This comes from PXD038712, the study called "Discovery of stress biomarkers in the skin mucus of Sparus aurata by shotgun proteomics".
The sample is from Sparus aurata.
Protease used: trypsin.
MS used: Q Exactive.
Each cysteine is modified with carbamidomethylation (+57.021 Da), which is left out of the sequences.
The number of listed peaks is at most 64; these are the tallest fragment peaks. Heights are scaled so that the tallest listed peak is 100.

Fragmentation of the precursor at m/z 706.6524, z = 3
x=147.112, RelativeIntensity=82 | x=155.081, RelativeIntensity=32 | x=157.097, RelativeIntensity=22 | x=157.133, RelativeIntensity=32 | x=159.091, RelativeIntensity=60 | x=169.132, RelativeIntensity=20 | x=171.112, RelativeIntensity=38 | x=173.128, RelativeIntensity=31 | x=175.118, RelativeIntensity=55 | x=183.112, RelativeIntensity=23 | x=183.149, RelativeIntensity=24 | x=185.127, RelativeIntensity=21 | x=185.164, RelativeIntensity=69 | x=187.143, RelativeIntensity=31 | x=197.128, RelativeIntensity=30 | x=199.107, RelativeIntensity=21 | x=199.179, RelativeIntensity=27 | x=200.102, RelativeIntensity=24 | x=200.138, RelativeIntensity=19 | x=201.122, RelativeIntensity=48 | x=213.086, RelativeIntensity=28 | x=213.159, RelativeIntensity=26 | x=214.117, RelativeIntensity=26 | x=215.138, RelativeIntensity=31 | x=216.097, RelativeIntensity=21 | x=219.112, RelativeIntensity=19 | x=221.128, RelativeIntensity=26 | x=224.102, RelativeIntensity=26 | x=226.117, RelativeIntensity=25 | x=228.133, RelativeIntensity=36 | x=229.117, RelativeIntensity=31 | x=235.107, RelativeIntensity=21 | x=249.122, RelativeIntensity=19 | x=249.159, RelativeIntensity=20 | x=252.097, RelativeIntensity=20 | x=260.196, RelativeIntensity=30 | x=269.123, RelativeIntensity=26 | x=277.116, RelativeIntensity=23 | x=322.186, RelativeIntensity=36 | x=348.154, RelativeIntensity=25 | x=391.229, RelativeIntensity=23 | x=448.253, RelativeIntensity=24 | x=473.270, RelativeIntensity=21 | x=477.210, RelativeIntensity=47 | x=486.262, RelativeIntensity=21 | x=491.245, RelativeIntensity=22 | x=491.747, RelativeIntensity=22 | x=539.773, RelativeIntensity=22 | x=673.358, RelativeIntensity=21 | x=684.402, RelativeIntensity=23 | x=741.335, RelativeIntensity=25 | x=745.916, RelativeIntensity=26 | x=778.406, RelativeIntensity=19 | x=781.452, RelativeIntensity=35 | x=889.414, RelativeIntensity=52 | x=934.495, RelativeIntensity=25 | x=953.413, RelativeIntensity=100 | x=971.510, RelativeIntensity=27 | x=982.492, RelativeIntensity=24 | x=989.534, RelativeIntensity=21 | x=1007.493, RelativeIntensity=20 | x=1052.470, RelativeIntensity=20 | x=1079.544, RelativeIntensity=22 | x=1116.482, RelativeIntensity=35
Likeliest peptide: NGPMGVAFEVYPDFM[Oxidation]HYK
Reliability: fairly confident, 90%
Modifications: oxidation on M15 | Precursor error: -1.6 ppm | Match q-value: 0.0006
Ion assignments:
| m/z | ion |
|---|---|
| 147.112 | y1 |
| 741.335 | y5 |
| 953.413 | y7 |
| 477.210 | y7^2+ |
| 1116.482 | y8 |
| 269.123 | b3 |
| 889.414 | y7-64 |
| 252.097 | b3-17 |